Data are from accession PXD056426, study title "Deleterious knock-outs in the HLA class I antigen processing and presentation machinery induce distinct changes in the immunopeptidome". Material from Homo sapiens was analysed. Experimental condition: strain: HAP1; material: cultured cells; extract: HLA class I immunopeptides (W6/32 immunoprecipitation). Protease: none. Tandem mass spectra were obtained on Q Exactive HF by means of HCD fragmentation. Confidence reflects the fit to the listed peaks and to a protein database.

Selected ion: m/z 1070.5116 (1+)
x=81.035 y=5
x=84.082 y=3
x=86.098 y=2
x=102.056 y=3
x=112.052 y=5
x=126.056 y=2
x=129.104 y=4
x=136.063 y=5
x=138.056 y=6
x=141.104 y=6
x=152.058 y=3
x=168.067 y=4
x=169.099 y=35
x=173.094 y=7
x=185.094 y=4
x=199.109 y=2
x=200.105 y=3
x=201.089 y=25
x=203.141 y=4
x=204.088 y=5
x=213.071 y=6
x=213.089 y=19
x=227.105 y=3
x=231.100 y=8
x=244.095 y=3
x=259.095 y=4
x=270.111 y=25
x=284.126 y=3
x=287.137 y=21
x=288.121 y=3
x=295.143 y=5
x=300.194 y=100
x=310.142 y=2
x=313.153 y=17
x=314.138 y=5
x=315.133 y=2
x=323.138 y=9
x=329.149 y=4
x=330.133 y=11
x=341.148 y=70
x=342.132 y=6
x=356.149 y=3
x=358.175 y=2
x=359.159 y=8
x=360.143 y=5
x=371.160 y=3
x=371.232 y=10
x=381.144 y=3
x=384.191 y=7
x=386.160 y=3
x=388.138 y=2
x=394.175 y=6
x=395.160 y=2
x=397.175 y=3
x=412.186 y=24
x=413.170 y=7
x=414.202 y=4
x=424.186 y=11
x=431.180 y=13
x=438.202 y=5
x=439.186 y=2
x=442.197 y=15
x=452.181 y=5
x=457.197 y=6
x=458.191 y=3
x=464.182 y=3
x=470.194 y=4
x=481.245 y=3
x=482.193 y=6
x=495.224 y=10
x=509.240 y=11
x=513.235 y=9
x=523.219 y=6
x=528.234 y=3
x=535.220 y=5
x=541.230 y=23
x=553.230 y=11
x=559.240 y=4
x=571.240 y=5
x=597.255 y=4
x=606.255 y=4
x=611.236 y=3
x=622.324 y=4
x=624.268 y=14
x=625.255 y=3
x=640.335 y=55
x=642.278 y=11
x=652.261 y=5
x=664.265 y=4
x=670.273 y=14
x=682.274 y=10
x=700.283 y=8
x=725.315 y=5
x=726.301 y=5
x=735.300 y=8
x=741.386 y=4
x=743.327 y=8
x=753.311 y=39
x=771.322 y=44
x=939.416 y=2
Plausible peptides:
#1 AEETPDGAPAL (prob. 0.99)
PTMs: none
Calculated monoisotopic mass: 1069.4928 Da
Matched intensity: 51%
Bond coverage: 8 of 10
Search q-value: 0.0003
Protein's organism: Homo sapiens
Order taken from the database: A1-E2, D6-G7
Ion assignments: 203.141 = y2 | 300.194 = y3 | 371.232 = y4 | 640.335 = y7 | 741.386 = y8 | 201.089 = b2 | 330.133 = b3 | 431.180 = b4 | 528.234 = b5 | 700.283 = b7 | 771.322 = b8 | 939.416 = b10 | 622.324 = y7-H2O | 625.255 = b6-H2O | 682.274 = b7-H2O | 753.311 = b8-H2O | 173.094 = a2 | 743.327 = a8 | 244.095 = int. DGA | 270.111 = int. PDG | 314.138 = int. TPD | 341.148 = int. PDGA | 342.132 = int. EET-H2O | 360.143 = int. EET | 371.160 = int. TPDG | 438.202 = int. PDGAP | 457.197 = int. EETP | 509.240 = int. PDGAPA | 86.098 = imm. L/I | 102.056 = imm. E